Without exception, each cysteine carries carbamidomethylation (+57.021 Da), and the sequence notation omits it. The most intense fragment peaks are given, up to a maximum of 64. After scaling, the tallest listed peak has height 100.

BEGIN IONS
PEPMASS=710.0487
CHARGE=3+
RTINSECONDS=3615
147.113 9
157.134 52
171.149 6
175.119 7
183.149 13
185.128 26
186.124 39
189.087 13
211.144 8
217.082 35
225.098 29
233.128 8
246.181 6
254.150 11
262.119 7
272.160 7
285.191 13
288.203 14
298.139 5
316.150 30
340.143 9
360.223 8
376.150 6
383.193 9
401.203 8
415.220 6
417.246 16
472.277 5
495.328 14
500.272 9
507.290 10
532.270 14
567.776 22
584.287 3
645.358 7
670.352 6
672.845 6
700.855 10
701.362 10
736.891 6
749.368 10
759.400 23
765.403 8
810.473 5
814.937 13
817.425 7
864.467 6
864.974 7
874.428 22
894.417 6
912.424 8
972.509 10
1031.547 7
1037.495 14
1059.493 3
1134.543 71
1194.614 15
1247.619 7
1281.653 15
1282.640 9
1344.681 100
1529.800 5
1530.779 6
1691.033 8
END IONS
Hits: {"ALSEVVGKPLPYDNLDELR": "99%"}
Modifications: none
Formula: C95H154N24O31
Precursor mass error: +1.4 ppm
Intensity explained: 74%
Cleavages seen: 17 of 18
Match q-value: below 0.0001
Measured neutral mass: 2127.124 Da
Stretches of unproven order: A1-L2
Assigned peaks: {"175.119": "y1+ +R", "288.203": "y2+ +L", "417.246": "y3+ +E", "532.270": "y4+ +D", "645.358": "y5+ +L", "759.400": "y6+ +N", "874.428": "y7+ +D", "1037.495": "y8+ +Y", "1134.543": "y9+ +P", "567.776": "y9++", "1247.619": "y10+ +L", "1344.681": "y11+ +P", "672.845": "y11++", "736.891": "y12++ +K", "1529.800": "y13+ +G", "765.403": "y13++", "814.937": "y14++ +V", "864.467": "y15++ +V", "972.509": "y17++ +SE", "185.128": "b2+ +AL", "272.160": "b3+ +S", "401.203": "b4+ +E", "500.272": "b5+ +V", "254.150": "b3-H2O+", "383.193": "b4-H2O+", "157.134": "a2+", "472.277": "a5+", "183.149": "int. PL-CO", "186.124": "int. GK", "189.087": "int. SE-CO", "211.144": "int. PL", "217.082": "int. SE", "285.191": "int. VGK", "298.139": "int. SEV-H2O", "316.150": "int. SEV", "376.150": "int. PYD", "415.220": "int. SEVV", "864.974": "y15++ isotope"}
Probably co-isolated: HSYTLFYFNVK, 2+, precursor 709.86. Ions: y1+ 147.113, b2+ 225.098, y2+ 246.181, y3+ 360.223, y4+ 507.290, y5+ 670.352, b6+ 749.368, y6+ 817.425, b7+ 912.424, b8+ 1059.493, y9+ 1194.614, y10+ 1281.653

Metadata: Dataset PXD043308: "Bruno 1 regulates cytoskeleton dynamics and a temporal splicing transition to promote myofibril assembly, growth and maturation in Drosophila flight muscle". This one is from Drosophila melanogaster. Sample conditions: material: flight muscle. Proteolysis was carried out with trypsin. Tandem mass spectra were obtained on Q Exactive HF by means of HCD fragmentation.